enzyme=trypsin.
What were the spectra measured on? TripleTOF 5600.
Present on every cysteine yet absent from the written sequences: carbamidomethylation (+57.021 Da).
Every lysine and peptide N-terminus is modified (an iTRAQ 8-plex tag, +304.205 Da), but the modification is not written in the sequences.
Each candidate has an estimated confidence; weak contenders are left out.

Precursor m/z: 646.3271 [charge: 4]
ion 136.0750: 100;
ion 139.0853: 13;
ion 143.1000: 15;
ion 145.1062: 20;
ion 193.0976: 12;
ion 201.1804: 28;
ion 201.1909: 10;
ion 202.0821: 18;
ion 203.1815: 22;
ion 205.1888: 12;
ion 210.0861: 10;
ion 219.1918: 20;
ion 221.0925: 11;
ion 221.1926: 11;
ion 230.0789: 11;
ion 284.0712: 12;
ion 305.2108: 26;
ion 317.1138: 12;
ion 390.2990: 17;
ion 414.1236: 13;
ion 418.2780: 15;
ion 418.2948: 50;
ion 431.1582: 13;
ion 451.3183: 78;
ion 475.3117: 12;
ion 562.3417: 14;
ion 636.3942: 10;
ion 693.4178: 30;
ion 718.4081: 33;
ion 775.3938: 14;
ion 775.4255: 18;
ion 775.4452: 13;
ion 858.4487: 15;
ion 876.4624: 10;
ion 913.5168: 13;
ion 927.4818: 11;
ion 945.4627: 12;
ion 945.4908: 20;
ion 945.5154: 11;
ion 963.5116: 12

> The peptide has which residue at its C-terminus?
Residue: lysine (K).

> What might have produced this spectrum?
IGGDAGTSLNSNDYGYGGQK (prob. 0.99)

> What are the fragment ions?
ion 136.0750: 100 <imm Y>;
ion 139.0853: 13 <?>;
ion 143.1000: 15 <?>;
ion 145.1062: 20 <?>;
ion 193.0976: 12 <internal YG-CO>;
ion 201.1804: 28 <?>;
ion 201.1909: 10 <?>;
ion 202.0821: 18 <internal NS>;
ion 203.1815: 22 <?>;
ion 205.1888: 12 <?>;
ion 210.0861: 10 <?>;
ion 219.1918: 20 <?>;
ion 221.0925: 11 <internal YG>;
ion 221.1926: 11 <?>;
ion 230.0789: 11 <internal ND>;
ion 284.0712: 12 <?>;
ion 305.2108: 26 <whole tag>;
ion 317.1138: 12 <?>;
ion 390.2990: 17 <a1+>;
ion 414.1236: 13 <?>;
ion 418.2780: 15 <?>;
ion 418.2948: 50 <b1+>;
ion 431.1582: 13 <?>;
ion 451.3183: 78 <y1+>;
ion 475.3117: 12 <b2+>;
ion 562.3417: 14 <y2-NH3+>;
ion 636.3942: 10 <y3+>;
ion 693.4178: 30 <y4+>;
ion 718.4081: 33 <b5+>;
ion 775.3938: 14 <?>;
ion 775.4255: 18 <b6+>;
ion 775.4452: 13 <?>;
ion 858.4487: 15 <b7-H2O+>;
ion 876.4624: 10 <b7+>;
ion 913.5168: 13 <y6+>;
ion 927.4818: 11 <?>;
ion 945.4627: 12 <?>;
ion 945.4908: 20 <b8-H2O+>;
ion 945.5154: 11 <?>;
ion 963.5116: 12 <b8+>

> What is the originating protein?
K Homology domain-containing protein (FUBP1, A0ABI7XHV3), residues 45 to 64.

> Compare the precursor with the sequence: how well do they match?
Referenced to the computed m/z of 646.3290, the error is -3.0 ppm.